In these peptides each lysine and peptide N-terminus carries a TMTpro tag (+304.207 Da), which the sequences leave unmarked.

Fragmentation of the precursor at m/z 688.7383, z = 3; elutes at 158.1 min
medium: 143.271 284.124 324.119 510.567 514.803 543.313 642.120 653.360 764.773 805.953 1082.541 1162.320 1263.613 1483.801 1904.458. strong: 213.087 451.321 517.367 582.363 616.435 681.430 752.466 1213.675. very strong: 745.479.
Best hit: VLVEPDAGAGVAVMK (prob. 99%)
PTMs: only the fixed ones
Molecular formula: C80[13C]14H160N18[15N]4O26S
Calculated mass: 2063.1946 Da
Precursor error: -0.7 ppm
Backbone bonds with an ion: 8 of 14
Source protein: Enoyl-CoA delta isomerase 1, mitochondrial (ECI1, P42126)
Organism: Homo sapiens
Precursor neutral mass: 2063.193 Da
Peak labels: 213.09: PD internal | 284.12: PDA internal | 451.32: y1 | 517.37: b2 | 582.36: y2 | 616.44: b3 | 681.43: y3 | 745.48: b4 | 752.47: y4 | 1213.68: b10

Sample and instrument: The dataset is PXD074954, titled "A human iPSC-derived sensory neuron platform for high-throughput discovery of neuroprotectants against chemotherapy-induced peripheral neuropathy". In terms of species, the sample is from Homo sapiens. Digestion protease: trypsin. MS2 spectra: HCD, acquired on Orbitrap Ascend.